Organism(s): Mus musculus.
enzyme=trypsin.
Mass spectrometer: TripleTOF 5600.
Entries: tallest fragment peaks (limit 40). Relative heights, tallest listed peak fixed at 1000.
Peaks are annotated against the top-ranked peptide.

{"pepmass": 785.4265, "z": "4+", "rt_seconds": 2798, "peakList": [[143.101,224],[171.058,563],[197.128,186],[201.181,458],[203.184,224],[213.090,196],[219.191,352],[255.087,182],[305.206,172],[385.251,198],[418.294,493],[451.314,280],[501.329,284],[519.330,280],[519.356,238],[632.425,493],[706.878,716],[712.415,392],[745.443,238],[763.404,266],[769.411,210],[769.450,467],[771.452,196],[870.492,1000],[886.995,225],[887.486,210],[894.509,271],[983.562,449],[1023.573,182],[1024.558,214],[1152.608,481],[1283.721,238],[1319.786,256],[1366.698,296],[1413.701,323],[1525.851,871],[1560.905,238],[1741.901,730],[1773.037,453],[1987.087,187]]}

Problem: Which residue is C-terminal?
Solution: Lysine, written K.

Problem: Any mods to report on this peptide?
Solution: Yes. To be listed: an iTRAQ 8-plex tag on the N-terminus, an iTRAQ 8-plex tag on K19 and an iTRAQ 8-plex tag on K20.

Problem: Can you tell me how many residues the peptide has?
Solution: A total of 20 residues.

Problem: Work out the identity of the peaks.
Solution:
451.314 → y1
1319.786 → y6
745.443 → y8(2+)
1560.905 → y9
886.995 → y11(2+)
1987.087 → y13
418.294 → b1
632.425 → b3
894.509 → b5
1023.573 → b6
1152.608 → b7
1366.698 → b9
501.329 → b2-H2O

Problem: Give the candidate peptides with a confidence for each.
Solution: [iTRAQ8plex]-LTIFDEEVDPDAGLFSSDK[iTRAQ8plex]K[iTRAQ8plex] 0.99

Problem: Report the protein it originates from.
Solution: HCLS1-binding protein 3 (Hs1bp3, Q3TC93), residues 233 to 252.